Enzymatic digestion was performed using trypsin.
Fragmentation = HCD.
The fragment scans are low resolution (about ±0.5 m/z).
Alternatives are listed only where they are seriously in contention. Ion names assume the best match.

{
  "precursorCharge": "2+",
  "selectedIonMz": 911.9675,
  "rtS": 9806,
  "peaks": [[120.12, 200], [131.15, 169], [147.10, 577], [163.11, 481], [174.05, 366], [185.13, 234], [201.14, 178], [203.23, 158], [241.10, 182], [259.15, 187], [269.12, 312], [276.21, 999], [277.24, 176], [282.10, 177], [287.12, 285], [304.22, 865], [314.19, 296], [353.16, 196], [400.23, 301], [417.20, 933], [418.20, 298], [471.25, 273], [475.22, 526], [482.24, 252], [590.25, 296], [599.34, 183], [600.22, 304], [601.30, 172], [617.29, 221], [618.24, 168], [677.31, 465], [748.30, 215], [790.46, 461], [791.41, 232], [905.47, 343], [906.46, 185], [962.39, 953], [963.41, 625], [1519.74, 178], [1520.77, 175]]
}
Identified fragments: 147.10 y1+, 475.22 y4+, 590.25 y5+, 677.31 y6+, 790.46 y7+, 905.47 y8+, 962.39 y9+, 482.24 y9++, 1519.74 y14+, 304.22 b2+, 417.20 b3+, 617.29 b5+, 748.30 b6+, 287.12 b2-NH3+, 471.25 b4-NH3+, 599.34 b5-H2O+, 163.11 a1+, 276.21 a2+, 418.20 b3+ M+1, 791.41 y7+ M+1, 906.46 y8+ M+1, 963.41 y9+ M+1, 1520.77 y14+ M+1
First choice: W(kyn)LLAEMLGDLSDSQLK
Certainty: 90%
Competing matches: none close
Modifications: oxidation to kynurenine on W1
Formula: C80H131N19O27S
Theoretical neutral mass: 1821.9183 Da
Precursor error: +1.2 ppm
Bond coverage: 11 of 15
Measured neutral mass: 1821.920 Da